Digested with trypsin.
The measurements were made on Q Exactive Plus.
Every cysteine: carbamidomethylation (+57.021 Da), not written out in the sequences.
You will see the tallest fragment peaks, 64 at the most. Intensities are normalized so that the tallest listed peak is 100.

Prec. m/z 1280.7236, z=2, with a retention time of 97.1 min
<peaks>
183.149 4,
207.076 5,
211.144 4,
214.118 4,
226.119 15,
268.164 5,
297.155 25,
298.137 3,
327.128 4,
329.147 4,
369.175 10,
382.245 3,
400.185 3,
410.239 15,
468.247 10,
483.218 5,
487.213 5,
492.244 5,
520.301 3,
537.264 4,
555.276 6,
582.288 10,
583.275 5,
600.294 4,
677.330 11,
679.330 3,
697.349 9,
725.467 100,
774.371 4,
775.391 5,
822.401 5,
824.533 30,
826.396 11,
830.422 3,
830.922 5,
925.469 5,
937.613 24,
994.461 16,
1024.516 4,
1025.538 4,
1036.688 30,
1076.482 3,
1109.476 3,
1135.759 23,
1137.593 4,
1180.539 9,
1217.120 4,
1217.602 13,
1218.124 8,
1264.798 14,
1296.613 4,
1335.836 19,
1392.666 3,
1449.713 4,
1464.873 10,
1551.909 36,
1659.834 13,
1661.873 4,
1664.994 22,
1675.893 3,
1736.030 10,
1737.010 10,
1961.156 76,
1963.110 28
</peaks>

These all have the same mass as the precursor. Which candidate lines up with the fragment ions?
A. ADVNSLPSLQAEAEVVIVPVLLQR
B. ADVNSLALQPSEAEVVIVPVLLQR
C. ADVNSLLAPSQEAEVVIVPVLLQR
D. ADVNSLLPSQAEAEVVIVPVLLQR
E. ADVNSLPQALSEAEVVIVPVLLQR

Choose E, ADVNSLPQALSEAEVVIVPVLLQR. Matched b and y ions by option: 14 for A, 13 for B, 12 for C, 13 for D and 16 for E.

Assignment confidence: 99%
Ions assigned: 183.149: int(LP-CO), 211.144: int(LP), 214.118: int(VN), 226.119: int(PQ), 297.155: int(PQA), 329.147: int(DVN), 400.185: b(4), 410.239: int(LPQA), 487.213: b(5), 582.288: b(6)-H2O, 583.275: b(6)-NH3, 600.294: b(6), 697.349: b(7), 725.467: y(6), 824.533: y(7), 937.613: y(8), 1036.688: y(9), 1135.759: y(10), 1264.798: y(11), 1335.836: y(12), 1464.873: y(13), 1551.909: y(14), 1664.994: y(15), 1736.030: y(16), 1961.156: y(18)